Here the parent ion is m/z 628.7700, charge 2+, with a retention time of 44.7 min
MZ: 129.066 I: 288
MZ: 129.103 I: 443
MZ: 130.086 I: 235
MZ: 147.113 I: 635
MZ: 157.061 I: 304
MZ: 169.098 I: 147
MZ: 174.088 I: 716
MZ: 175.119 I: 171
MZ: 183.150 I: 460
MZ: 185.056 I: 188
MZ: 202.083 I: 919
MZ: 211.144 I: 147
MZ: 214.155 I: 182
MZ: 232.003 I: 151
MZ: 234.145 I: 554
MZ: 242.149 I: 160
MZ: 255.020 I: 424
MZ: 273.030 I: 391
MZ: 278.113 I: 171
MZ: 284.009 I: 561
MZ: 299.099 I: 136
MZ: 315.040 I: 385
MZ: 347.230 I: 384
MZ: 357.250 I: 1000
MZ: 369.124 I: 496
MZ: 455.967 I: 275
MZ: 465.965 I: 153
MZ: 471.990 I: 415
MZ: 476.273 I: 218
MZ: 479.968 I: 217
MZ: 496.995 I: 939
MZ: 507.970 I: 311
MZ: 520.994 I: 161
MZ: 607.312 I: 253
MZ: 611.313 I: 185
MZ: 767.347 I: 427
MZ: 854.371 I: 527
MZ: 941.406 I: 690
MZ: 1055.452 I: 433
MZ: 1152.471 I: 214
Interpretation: NSNSSC(+57.02)MELSK
P(correct): 99%
Molecular formula: C47H81N15O21S2
Calculated mass: 1255.5173 Da
Bonds covered: 9 of 10
Organism: Homo sapiens
Observed mass: 1255.525 Da
Stretches of unproven order: N1-S2
Peak assignments:
mz,ion
147.113,y1
234.145,y2
347.230,y3
476.273,y4
607.312,y5
767.347,y6
854.371,y7
941.406,y8
1055.452,y9
202.083,b2
129.103,y1-H2O
130.086,y1-NH3
185.056,b2-NH3
299.099,b3-NH3
174.088,a2

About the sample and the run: Sampled organism(s): Homo sapiens. The sample: strain: HEK293T; material: cells; method: Q Exactive, data-dependent MS/MS. Ion dissociation was performed by HCD.